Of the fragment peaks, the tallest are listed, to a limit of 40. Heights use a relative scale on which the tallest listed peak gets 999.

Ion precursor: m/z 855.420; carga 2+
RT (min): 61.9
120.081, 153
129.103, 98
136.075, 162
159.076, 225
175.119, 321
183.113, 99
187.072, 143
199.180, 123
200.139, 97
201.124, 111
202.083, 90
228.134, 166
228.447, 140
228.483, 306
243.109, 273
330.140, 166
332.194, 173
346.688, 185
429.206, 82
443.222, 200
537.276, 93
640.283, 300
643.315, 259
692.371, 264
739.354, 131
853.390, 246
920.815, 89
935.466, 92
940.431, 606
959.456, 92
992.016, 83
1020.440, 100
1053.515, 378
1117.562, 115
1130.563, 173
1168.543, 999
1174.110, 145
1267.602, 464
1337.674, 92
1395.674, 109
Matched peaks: 136.075 = imm. Y; 175.119 = y1+; 183.113 = b2-H2O+; 200.139 = int QV-CO; 201.124 = b2+; 202.083 = int SN; 228.134 = int QV; 243.109 = int NQ; 330.140 = int SNQ; 429.206 = int SNQV; 443.222 = b4+; 537.276 = y4+; 640.283 = y5+; 739.354 = y6+; 853.390 = y7+; 940.431 = y8+; 1053.515 = y9+; 1168.543 = y10+; 1267.602 = y11+; 1395.674 = y12+
Peptide candidates:
  ISNQVDLSNVCAQYR (prob. 99%)
Modifications: none; Formula: C71H116N22O25S; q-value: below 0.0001; Neutral mass: 1708.825 Da; Order not shown by the fragments: I1-S2, A12-Y14

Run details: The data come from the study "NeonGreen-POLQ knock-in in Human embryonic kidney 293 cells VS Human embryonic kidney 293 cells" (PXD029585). Sampled organism(s): Homo sapiens. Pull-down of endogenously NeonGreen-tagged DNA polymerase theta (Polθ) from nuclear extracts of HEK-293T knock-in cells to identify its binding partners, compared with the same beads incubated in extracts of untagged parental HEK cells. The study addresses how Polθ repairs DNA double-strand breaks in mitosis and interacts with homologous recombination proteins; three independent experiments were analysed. Sample conditions: strain: HEK-293T; material: nuclear extract; extract: mNeonGreen-Trap immunoprecipitation. Cleaved with trypsin. Fragmentation: HCD; instrument: Orbitrap Exploris 480.